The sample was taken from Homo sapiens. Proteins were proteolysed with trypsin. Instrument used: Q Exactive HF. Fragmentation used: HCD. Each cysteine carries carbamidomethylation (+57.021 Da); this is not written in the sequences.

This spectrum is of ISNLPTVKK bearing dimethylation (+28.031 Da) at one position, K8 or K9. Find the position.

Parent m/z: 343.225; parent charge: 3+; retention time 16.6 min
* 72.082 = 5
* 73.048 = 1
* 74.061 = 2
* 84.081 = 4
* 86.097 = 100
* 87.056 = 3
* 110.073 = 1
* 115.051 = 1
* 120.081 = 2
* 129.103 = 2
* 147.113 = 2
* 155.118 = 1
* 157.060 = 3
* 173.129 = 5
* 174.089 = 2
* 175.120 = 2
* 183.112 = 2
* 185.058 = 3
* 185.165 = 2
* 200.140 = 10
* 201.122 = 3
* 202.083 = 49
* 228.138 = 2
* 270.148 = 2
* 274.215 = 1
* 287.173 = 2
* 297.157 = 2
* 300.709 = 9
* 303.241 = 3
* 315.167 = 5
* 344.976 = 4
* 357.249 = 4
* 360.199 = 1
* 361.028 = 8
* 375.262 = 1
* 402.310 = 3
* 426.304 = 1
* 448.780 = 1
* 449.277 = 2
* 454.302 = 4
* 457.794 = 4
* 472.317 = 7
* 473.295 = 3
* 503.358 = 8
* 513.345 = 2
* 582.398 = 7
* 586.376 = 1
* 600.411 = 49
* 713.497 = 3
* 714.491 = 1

The site turns out to be K8: ISNLPTVK[+28.0313]K. The signal assigned to y(1)²⁺ at 74.061 and y(1) at 147.113 is compatible with K8 and not with K9.

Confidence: 0.90
Fragment assignments:
ion	m/z
imm V	72.082
y(1)²⁺	74.061
imm K-NH3	84.081
imm L/I	86.097
imm N	87.056
y(1)-H2O	129.103
y(1)	147.113
a(2)	173.129
int(SN-CO)	174.089
b(2)-H2O	183.112
b(2)	201.122
int(SN)	202.083
a(3)	287.173
b(3)-H2O	297.157
y(5)²⁺	300.709
y(2)	303.241
b(3)	315.167
y(6)²⁺	357.249
y(3)	402.310
y(8)-H2O²⁺	448.780
y(8)-NH3²⁺	449.277
int(PTVK[+28.0313])	454.302
y(8)²⁺	457.794
y(4)	503.358
y(5)-H2O	582.398
y(5)	600.411
y(6)	713.497